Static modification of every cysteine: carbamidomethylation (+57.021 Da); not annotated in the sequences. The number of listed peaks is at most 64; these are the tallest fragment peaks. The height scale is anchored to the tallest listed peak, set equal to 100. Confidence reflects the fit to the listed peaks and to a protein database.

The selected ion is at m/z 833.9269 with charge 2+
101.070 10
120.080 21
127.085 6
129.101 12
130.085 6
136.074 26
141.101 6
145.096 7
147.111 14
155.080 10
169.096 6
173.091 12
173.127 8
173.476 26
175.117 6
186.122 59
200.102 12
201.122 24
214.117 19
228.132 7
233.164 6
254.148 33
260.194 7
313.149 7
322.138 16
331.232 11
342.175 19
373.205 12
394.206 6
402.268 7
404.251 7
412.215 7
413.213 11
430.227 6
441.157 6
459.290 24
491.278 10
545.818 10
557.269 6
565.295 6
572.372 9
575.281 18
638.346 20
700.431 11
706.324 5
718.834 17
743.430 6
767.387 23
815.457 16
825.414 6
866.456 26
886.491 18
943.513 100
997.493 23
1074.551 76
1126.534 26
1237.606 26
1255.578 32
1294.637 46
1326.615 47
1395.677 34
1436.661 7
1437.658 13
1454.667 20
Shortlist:
1. ATVTGYMGADQLGAALK [confident, 99%]
PTMs: none; Elemental formula: C72H119N19O24S; Theoretical neutral mass: 1665.8396 Da; Backbone bonds with an ion: 15 of 16; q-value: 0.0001; Precursor neutral mass: 1665.839 Da; Stretches of unproven order: A1-T2
What each peak is:
- imm. Q, 101.07
- y1-H2O+, 129.10
- y1-NH3+, 130.09
- imm. Y, 136.07
- a2+, 145.10
- y1+, 147.11
- b2-H2O+, 155.08
- b2+, 173.09
- internal-TV-CO, 173.13
- internal-GAA, 200.10
- internal-TV, 201.12
- b3-H2O+, 254.15
- y2+, 260.19
- internal-TGY, 322.14
- y3+, 331.23
- b4+, 373.21
- y4+, 402.27
- b5-H2O+, 412.22
- b5+, 430.23
- y5+, 459.29
- y6+, 572.37
- b6-H2O+, 575.28
- y7+, 700.43
- b7-H2O+, 706.32
- y8+, 815.46
- p-NH3++, 825.41
- y9+, 886.49
- y10+, 943.51
- y11+, 1074.55
- y12+, 1237.61
- y13+, 1294.64
- y14+, 1395.68
Probable second peptide in the scan: NVQAEEMVEFSSGLK, 2+, precursor 834.40. Ions: b2+ 214.12, b3+ 342.18, b4+ 413.21, y5+ 491.28, y6+ 638.35, y7+ 767.39, y8+ 866.46, y9+ 997.49, y10+ 1126.53, y11+ 1255.58, y12+ 1326.62, y13+ 1454.67

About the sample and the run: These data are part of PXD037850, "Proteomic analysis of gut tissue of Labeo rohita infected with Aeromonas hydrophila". The sample was prepared from Labeo rohita. Conditions of this sample: material: intestine tissue; treatment: vehicle (PBS injection); time: 48 hours post infection. Proteolysis was carried out with trypsin. The spectra come from Orbitrap Fusion, and fragmentation was by HCD.